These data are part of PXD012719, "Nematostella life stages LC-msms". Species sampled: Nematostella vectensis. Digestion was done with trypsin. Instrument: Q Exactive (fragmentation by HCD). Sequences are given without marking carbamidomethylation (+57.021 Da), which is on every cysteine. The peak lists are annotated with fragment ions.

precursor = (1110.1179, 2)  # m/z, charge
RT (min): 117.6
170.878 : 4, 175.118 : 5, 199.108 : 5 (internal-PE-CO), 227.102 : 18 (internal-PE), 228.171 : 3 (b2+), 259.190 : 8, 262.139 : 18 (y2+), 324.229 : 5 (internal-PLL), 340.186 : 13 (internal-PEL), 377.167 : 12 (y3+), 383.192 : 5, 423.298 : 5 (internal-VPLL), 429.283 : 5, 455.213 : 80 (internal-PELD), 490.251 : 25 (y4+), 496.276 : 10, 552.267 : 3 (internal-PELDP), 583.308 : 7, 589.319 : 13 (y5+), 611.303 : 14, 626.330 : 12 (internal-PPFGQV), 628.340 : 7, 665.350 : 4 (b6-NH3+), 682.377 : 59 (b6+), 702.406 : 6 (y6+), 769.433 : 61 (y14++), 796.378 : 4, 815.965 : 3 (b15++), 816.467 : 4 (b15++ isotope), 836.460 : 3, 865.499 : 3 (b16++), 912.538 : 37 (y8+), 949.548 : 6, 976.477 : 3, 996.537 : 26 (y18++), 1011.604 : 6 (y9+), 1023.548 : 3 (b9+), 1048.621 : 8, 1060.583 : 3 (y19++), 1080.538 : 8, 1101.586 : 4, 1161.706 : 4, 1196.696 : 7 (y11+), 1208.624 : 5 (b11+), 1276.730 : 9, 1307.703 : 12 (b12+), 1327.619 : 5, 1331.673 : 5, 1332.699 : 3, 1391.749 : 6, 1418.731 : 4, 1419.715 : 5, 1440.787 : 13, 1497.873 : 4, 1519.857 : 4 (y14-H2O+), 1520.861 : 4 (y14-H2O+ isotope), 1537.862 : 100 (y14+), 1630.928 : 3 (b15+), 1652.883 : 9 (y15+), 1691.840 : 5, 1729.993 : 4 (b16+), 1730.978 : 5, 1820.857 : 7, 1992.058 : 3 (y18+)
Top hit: VKPELDPPFGQVPLLVIDDK, 0.99
Calculated monoisotopic mass: 2218.2249 Da
Precursor error: -1.7 ppm
Matched intensity: 77%